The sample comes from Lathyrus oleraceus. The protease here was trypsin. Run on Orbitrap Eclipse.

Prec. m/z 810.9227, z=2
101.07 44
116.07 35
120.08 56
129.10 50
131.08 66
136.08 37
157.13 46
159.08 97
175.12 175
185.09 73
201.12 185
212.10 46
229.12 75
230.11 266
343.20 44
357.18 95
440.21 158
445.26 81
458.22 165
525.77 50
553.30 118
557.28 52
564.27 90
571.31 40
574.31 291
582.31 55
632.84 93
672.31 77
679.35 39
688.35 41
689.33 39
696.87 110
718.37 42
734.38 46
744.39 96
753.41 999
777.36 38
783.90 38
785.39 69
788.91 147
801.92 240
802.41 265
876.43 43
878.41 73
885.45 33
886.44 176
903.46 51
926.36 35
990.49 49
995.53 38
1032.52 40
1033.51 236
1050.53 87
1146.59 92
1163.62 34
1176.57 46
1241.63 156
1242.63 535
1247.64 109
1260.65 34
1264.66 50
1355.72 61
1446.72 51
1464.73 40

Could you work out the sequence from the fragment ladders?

A precursor at m/z 810.9227 with charge 2+ means a neutral mass of 1619.831 Da.

y series (read from the C-terminus; start 19.018, water plus a proton):
y1 175.12: +156.10 = R
y3 445.26: +270.14 = a gap that could be N + R
y4 574.31: +129.05 = E
y5 689.33: +115.02 = D
y6 802.41: +113.08 = L/I
y7 903.46: +101.05 = T
y8 1050.53: +147.07 = F
y9 1163.62: +113.09 = L/I
y10 1264.66: +101.04 = T
Gap from the last y ion to MH+: 356.18 = an open gap

b ions in order from the N-terminus, measured from a proton (1.007):
b2 229.12: +228.11 = a gap that could be D + L/I, or E + V, or M + P
b3 357.18: +128.06 = Q
b4 458.22: +101.04 = T
b5 571.31: +113.09 = L/I
b6 718.37: +147.06 = F
b(n) 1176.57: +458.20 = an open gap
b(n) 1446.72: +270.15 = a gap that could be N + R
Subtracting water and the last b ion from MH+: 156.11 = R

These steps get as far as [228.11]QTLFTLDE[270.15]R, leaving the gaps open. Mass does not tell L from I, so L stands for either.

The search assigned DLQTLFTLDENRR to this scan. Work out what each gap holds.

Gap 228.11 -> DL (228.111)
Gap 270.15 -> NR (270.144)
Its calculated mass is 1619.827 Da, and the precursor gives 1619.831.

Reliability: firm, 99%
Fragment ions: 753.41 y12^2+ | 574.31 y4 | 230.11 internal QT | 802.41 y6 | 801.92 precursor-18^2+ | 1033.51 y8-17 | 201.12 a2 | 886.44 y7-17 | 175.12 y1 | 458.22 b4 | 440.21 b4-18 | 553.30 b5-18 | 696.87 y11^2+ | 1247.64 y10-17 | 744.39 y12-18^2+ | 357.18 b3 | 632.84 y10^2+ | 1146.59 y9-17 | 1050.53 y8 | 445.26 y3 | 672.31 y5-17 | 229.12 b2 | 785.39 y6-17 | 120.08 imm F | 582.31 y9^2+ | 557.28 y4-17 | 903.46 y7 | 1446.72 b12 | 1264.66 y10 | 525.77 y8^2+ | 212.10 internal QT-18 | 1176.57 b10 | 101.07 imm Q | 343.20 internal LQT | 718.37 b6 | 688.35 y11-17^2+ | 1032.52 y8-18 | 571.31 b5 | 689.33 y5 | 1163.62 y9 | 885.45 y7-18